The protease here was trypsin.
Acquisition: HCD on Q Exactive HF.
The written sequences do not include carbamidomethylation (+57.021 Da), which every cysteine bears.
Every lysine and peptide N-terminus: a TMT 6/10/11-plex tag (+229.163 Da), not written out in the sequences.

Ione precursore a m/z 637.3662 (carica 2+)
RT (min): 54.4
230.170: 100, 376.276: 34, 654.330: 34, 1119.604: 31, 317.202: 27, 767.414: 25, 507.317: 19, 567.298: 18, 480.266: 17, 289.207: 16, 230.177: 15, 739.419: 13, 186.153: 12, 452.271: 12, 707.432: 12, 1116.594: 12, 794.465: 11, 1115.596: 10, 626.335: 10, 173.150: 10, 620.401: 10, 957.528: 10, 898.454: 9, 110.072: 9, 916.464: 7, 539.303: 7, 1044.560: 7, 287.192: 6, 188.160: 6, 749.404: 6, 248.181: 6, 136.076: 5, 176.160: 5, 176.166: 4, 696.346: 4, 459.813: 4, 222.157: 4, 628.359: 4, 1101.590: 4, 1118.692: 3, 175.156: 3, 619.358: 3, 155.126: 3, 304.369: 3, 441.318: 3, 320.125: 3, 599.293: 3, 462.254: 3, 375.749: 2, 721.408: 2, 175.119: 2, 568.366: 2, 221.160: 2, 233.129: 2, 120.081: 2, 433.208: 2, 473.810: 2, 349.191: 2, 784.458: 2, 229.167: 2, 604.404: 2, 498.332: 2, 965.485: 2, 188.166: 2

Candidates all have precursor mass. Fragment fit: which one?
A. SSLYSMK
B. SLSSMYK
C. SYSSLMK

Candidate C: SYSSLMK. Ion types: b and y; matched: 6 for A, 4 for B and 12 for C.

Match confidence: near certain
Peak assignments: Y immonium = 136.076, whole tag = 230.170, a1 = 289.207, b1 = 317.202, y1 = 376.276, a2 = 452.271, b2-H2O = 462.254, b2 = 480.266, y2 = 507.317, a3 = 539.303, b3 = 567.298, y3 = 620.401, a4 = 626.335, p-H2O²⁺ = 628.359, b4 = 654.330, y4 = 707.432, a5 = 739.419, b5-H2O = 749.404, b5 = 767.414, y5 = 794.465, b6 = 898.454, y6 = 957.528